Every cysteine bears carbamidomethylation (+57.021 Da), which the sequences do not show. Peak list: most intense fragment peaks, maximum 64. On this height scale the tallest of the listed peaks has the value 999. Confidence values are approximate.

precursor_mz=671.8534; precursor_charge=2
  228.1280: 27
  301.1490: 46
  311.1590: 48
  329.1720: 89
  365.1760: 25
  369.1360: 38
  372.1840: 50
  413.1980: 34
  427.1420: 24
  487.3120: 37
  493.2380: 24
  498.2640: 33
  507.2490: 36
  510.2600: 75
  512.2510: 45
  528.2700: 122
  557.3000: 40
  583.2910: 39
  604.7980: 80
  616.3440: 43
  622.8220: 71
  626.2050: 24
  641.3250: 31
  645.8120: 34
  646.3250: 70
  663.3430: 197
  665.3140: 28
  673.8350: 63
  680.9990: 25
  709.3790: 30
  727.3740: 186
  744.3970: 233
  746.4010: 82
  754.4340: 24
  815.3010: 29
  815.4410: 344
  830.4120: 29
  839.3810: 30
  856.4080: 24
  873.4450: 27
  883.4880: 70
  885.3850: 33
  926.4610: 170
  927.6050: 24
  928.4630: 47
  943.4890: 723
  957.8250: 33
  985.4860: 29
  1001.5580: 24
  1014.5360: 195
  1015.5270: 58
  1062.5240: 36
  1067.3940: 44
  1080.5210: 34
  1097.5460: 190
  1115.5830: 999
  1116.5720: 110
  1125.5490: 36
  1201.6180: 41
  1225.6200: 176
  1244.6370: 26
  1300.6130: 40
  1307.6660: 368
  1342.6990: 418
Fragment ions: y5 (616.3440); y6 +Q (744.3970); y7 +A (815.4410); y8 +Q (943.4890); y9 +A (1014.5360); y10 +T (1115.5830); b5 (528.2700); b7 +AQ (727.3740); b8 +E (856.4080); b10 +QL (1097.5460); y8-NH3 (926.4610); y11-H2O (1225.6200); b5-H2O (510.2600); b8-NH3 (839.3810); b10-NH3 (1080.5210); parent-NH3^2 (663.3430); parent (1342.6990); internal QTA (301.1490); internal TAQA (372.1840)
Hits:
1) VQTAQAQEQLAR: 99%
PTMs: none; Calculated monoisotopic mass: 1341.7001 Da; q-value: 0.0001

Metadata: Source organism: Periconia digitata. Sample conditions: strain: Y3 (CNCM I-4278); material: mycelium. The proteins were cleaved with trypsin. Instrument for these spectra: timsTOF Pro.